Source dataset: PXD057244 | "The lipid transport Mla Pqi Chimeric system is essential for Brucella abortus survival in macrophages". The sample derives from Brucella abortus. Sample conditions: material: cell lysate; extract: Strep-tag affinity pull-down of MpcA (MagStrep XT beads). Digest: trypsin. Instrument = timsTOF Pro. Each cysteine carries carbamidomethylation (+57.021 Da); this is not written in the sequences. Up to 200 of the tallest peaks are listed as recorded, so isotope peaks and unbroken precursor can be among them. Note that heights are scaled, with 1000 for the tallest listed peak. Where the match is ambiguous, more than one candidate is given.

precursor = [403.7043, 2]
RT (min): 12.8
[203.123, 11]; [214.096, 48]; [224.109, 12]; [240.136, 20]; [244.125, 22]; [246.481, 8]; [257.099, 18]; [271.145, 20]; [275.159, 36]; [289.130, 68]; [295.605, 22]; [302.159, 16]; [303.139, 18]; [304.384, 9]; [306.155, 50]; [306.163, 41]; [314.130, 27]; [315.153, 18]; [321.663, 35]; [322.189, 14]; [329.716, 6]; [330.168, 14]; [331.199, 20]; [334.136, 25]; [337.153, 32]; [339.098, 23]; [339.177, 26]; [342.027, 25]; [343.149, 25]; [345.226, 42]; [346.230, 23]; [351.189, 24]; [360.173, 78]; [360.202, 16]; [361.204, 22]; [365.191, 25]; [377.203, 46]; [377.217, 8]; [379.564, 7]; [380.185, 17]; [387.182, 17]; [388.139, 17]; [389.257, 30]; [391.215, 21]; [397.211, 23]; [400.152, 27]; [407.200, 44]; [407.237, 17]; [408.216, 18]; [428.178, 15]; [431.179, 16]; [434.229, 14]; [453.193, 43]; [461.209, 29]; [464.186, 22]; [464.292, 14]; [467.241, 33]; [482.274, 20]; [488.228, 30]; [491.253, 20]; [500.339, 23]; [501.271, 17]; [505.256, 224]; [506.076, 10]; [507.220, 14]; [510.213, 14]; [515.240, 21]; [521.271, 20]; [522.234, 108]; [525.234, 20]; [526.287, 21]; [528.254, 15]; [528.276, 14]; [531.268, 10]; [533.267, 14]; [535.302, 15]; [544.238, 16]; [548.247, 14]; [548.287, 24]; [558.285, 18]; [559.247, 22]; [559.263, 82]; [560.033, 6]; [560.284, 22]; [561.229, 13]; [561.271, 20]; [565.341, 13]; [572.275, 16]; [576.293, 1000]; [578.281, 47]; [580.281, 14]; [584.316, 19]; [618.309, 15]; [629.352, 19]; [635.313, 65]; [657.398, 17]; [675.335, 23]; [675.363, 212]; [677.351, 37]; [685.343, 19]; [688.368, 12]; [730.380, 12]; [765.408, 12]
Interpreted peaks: y2 (306.163); y3 (377.203); y4 (505.256); y5 (576.293); y6 (675.363); b3 (302.159); y2-17 (289.130); y3-17 (360.173); y4-17 (488.228); y5-17 (559.263); a2 (203.123); int(AQA) (271.145)
Best hit: MVAQAMR [99%]
Error: +0.2 ppm
Matched intensity: 48%
Protein match: Carbamoyl phosphate synthase large chain (carB, Q57C24)
Species: Brucella abortus
Precursor neutral mass: 805.394 Da
Order taken from the database: M6-R7